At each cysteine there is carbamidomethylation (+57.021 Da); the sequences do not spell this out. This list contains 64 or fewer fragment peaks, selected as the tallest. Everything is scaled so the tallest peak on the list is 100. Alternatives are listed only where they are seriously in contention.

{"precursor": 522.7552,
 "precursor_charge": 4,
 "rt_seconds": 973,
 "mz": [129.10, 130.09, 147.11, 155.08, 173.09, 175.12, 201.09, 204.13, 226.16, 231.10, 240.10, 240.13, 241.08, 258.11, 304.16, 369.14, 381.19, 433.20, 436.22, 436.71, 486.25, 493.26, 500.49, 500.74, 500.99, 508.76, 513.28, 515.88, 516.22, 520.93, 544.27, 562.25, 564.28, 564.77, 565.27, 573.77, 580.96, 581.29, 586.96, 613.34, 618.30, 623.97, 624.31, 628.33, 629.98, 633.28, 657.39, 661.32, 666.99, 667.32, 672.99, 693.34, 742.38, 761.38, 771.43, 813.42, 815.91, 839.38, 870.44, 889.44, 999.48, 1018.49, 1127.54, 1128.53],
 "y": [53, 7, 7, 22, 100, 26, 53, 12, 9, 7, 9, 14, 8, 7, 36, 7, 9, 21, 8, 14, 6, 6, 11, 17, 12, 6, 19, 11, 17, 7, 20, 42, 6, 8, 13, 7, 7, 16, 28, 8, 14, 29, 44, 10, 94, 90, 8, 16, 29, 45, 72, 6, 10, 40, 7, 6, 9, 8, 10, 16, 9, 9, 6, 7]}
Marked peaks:
| m/z | ion |
|---|---|
| 173.09 | a2 |
| 175.12 | y1 |
| 201.09 | b2 |
| 240.10 | EQ-H2O internal |
| 258.11 | EQ internal |
| 304.16 | y2 |
| 381.19 | y6++ |
| 433.20 | y3 |
| 436.22 | y7-H2O++ |
| 436.71 | y7-NH3++ |
| 500.74 | y8-H2O++ |
| 544.27 | y13+++ |
| 562.25 | y4 |
| 564.77 | y9-H2O++ |
| 573.77 | y9++ |
| 586.96 | y14+++ |
| 629.98 | y15+++ |
| 633.28 | y5 |
| 667.32 | b6-H2O |
| 672.99 | y16+++ |
| 693.34 | y11-H2O++ |
| 761.38 | y6 |
| 813.42 | b7 |
| 815.91 | y13++ |
| 889.44 | y7 |
| 1018.49 | y8 |
| 1128.53 | y9-H2O |
Sequence: AEEQARKEQEQKAEEER, probability 99%
Modified residues: none | Elemental formula: C83H138N28O35 | Theoretical neutral mass: 2086.9879 Da | Precursor error: +1.8 ppm | Explained intensity: 62% | Bond coverage: 14 of 16 | Protein match: Spliceosome-associated protein CWC15 homolog (CWC15, Q9P013) | Residues: 141-157 | Protein's organism: Homo sapiens

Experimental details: Sampled organism(s): Homo sapiens. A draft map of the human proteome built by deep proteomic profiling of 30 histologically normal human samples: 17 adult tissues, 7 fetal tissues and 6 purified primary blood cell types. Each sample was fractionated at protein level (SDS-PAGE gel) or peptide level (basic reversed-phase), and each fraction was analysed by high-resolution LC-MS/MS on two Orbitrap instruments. The sample: clinical group: histologically normal; time: fetal; material: gut; extract: basic reversed-phase peptide fractionation; method: basic reversed-phase fractionation, LTQ Orbitrap Elite; fraction: 14. Proteins were digested with trypsin. Fragmentation was carried out by HCD.